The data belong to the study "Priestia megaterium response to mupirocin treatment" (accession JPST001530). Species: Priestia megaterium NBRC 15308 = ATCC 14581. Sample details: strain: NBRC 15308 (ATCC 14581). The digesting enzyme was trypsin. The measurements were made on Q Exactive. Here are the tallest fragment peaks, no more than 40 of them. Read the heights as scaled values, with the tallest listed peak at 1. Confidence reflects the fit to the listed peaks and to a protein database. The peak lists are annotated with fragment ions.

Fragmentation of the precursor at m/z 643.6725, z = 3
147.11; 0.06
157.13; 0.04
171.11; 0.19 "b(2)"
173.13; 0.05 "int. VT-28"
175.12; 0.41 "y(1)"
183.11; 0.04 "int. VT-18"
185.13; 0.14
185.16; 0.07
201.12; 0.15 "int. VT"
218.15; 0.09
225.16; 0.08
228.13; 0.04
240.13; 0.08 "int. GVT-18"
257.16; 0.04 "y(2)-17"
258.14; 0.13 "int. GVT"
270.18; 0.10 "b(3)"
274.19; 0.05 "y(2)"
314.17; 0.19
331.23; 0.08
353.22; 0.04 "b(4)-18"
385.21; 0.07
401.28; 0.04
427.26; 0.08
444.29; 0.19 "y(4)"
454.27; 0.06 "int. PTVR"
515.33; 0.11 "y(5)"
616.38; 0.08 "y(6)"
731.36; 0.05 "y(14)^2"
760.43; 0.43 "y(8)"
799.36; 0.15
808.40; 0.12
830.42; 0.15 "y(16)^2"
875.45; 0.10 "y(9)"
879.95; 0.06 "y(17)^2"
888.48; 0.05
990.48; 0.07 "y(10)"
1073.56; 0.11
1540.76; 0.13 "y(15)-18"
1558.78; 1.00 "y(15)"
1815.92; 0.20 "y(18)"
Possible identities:
1) LGVTPTVRDDDGSTAGLVR (prob. 0.99)
Chemical formula: C80H137N25O30; Error: -0.3 ppm; Share of listed intensity explained: 73%; Source protein: Uroporphyrinogen-III synthase HemD family protein (BG04_4864, A0A0B6ATX3); Location: 109-127; Species: Priestia megaterium; Observed mass: 1927.996 Da